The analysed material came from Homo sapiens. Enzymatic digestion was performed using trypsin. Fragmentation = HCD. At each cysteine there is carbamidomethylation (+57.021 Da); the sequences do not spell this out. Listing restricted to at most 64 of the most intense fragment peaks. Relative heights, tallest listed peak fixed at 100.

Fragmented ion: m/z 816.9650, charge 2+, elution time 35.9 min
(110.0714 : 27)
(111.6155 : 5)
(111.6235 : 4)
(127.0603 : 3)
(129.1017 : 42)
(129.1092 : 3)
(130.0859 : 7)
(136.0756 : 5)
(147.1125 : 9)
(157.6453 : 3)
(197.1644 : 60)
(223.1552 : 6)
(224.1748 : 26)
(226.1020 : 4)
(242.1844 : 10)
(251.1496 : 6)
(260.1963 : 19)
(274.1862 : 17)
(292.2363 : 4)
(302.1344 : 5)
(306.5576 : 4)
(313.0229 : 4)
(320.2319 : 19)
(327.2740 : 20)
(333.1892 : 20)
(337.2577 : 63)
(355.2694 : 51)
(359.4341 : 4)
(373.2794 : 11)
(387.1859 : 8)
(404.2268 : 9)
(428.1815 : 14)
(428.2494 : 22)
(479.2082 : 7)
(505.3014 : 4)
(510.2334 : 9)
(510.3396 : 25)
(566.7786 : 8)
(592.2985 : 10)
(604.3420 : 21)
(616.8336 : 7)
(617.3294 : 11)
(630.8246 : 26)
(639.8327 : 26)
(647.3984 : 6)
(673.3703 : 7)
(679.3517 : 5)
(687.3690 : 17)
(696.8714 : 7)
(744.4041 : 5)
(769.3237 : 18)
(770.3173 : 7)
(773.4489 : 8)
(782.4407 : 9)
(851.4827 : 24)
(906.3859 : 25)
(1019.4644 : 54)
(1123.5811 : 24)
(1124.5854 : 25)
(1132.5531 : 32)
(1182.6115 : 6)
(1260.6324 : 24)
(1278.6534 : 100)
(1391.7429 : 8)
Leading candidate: KLLPSQN[Deamidated]GFHHILK - high / KLLPSQ[Deamidated]NGFHHILK - very low
Positional isomers that this scan does not fully resolve.
Mods: deamidation on N7
Monoisotopic mass: 1631.9148 Da
Explained intensity: 57%
Taxon: Homo sapiens
Observed mass: 1631.915 Da
Explained peaks, assuming the first:
1278.6534: y11
337.2577: b3-H2O
355.2694: b3
129.1017: y1-H2O
110.0714: immonium H
630.8246: b11^2+
639.8327: y11^2+
224.1748: b2-H2O
510.3396: y4
1124.5854: b10 M+1
1260.6324: b11
1123.5811: b10
851.4827: y7
327.2740: a3
260.1963: y2
687.3690: b12^2+
373.2794: y3
242.1844: b2
147.1125: y1
782.4407: b7
1391.7429: y12
130.0859: y1-NH3
647.3984: y5
251.1496: int HI
223.1552: int HI-CO
744.4041: y13-NH3^2+